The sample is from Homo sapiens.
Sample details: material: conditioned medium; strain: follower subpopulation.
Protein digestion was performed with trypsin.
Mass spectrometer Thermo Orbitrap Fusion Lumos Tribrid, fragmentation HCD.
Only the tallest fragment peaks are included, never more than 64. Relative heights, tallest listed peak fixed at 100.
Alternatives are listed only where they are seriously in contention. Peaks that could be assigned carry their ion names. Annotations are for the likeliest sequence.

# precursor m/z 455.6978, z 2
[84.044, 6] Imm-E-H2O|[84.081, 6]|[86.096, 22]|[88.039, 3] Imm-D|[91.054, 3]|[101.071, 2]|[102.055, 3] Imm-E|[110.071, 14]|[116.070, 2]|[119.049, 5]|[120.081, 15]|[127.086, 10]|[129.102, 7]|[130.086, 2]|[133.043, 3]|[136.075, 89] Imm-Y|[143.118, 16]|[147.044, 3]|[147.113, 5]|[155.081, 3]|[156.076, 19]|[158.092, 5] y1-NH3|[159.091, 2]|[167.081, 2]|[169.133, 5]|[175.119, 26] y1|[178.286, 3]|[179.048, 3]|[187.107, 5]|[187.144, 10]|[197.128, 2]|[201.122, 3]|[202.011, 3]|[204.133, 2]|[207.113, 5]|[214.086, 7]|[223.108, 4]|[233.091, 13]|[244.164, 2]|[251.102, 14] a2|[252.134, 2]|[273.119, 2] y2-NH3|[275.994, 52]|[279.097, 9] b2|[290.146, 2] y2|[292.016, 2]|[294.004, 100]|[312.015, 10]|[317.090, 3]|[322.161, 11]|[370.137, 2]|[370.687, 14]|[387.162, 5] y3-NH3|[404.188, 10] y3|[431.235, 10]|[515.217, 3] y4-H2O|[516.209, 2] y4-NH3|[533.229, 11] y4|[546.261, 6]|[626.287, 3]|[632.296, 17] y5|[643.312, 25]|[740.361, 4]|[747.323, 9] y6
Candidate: YDVENDR - 99%
Theoretical neutral mass: 909.3828 Da | Mass error: -2.0 ppm | Intensity explained: 32% | Protein match: Alpha-actinin-4 (ACTN4, O43707) | Protein positions: 799-805 | Organism: Homo sapiens | Measured neutral mass: 909.381 Da | Cleavage: one end was not made by the enzyme | Order not fixed by the main ion series: none